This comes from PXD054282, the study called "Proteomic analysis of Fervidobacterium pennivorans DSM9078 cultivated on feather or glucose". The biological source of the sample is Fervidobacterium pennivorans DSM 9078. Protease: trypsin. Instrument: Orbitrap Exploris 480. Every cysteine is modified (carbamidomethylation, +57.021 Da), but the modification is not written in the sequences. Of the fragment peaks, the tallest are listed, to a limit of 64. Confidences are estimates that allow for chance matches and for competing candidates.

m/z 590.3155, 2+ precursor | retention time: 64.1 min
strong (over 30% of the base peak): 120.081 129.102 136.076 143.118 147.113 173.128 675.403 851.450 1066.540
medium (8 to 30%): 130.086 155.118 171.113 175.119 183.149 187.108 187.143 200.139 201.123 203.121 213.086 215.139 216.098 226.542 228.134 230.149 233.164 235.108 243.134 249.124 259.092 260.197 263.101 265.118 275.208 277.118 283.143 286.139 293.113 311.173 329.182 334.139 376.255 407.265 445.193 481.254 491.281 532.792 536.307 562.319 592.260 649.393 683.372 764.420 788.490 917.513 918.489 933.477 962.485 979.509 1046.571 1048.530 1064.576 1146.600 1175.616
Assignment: ISQSDIEFLK
Chance of being right: 99%
Matched intensity: 45%
Backbone bonds with an ion: 9 of 9
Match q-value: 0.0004
Source protein: LysM domain-containing protein (Ferpe_2043, H9UEZ7)
Position in protein: 189-198
Species: Fervidobacterium pennivorans
Residues the ladder does not order: none
Marked peaks:
- y1, 147.113
- y2, 260.197
- y3, 407.265
- y4, 536.307
- y5, 649.393
- y6, 764.420
- y7, 851.450
- y8, 979.509
- y9, 1066.540
- b2, 201.123
- b3, 329.182
- y1-H2O, 129.102
- y1-NH3, 130.086
- y8-NH3, 962.485
- y8-H2O++, 481.254
- y9-H2O, 1048.530
- b3-H2O, 311.173
- a2, 173.128
- SDIE internal, 445.193
- immonium F, 120.081
Probably mixed in: VADFYEEEILADTKK (3+, m/z 590.96): b2 171.113, y2 275.208, b3 286.139, y3 376.255, y4 491.281, y5 562.319, y6 675.403, y7 788.490, y9 1046.571, y10 1175.616